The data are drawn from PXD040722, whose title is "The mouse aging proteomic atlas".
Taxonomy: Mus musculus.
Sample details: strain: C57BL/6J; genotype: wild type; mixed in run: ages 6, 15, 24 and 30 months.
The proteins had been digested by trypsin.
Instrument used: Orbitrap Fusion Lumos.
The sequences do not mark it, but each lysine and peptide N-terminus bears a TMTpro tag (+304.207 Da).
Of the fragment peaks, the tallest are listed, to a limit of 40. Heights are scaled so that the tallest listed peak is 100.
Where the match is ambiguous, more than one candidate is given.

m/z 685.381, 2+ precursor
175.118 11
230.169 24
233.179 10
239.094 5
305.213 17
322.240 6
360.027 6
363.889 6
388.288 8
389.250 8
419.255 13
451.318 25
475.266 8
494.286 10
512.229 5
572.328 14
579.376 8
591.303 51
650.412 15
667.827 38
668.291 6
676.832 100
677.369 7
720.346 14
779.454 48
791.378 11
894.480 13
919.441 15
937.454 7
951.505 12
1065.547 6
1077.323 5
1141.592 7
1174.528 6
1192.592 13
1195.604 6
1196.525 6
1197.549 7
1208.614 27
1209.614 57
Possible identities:
1. NGN[Deamidated]EAQK (near certain, 99%)
Mods: deamidation on N3; Elemental formula: C45[13C]14H98N12[15N]4O20; Matched intensity: 37%; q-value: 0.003; Protein match: Isovaleryl-CoA dehydrogenase, mitochondrial (Ivd, Q9JHI5); Species: Mus musculus
Annotation: 591.303 -> b3, 779.454 -> y4, 451.318 -> y1, 305.213 -> tag ion, 919.441 -> b6, 650.412 -> y3, 720.346 -> b4, 419.255 -> b1, 894.480 -> y5, 951.505 -> y6, 791.378 -> b5, 579.376 -> y2